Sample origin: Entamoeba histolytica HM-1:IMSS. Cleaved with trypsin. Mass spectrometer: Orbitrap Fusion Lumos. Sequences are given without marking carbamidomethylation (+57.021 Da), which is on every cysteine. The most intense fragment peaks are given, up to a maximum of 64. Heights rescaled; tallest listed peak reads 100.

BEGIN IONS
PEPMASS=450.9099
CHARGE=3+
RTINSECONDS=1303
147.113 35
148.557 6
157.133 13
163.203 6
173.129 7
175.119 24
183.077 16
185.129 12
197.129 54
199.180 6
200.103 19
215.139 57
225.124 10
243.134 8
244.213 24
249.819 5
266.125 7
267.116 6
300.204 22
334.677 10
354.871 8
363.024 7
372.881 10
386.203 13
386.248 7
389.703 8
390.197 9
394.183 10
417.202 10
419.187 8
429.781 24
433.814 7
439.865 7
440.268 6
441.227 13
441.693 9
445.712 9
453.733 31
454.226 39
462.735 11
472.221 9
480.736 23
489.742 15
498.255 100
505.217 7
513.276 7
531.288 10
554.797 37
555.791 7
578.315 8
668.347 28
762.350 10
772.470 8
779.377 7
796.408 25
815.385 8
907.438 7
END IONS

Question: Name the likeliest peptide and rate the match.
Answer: ELIAQQHQQQK [0.99]

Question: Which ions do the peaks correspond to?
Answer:
y1	147.113
y4	531.288
y5	668.347
y5++	334.677
y6	796.408
y7++	462.735
y8++	498.255
y9++	554.797
b2	243.134
y3-NH3	386.203
y4-H2O	513.276
y6-NH3	779.377
y6-NH3++	390.197
y7-NH3	907.438
y7-NH3++	454.226
y8-NH3++	489.742
b2-H2O	225.124
a2	215.139
int. IA-CO	157.133
int. IA	185.129
int. AQ	200.103
int. QH	266.125
int. QQH	394.183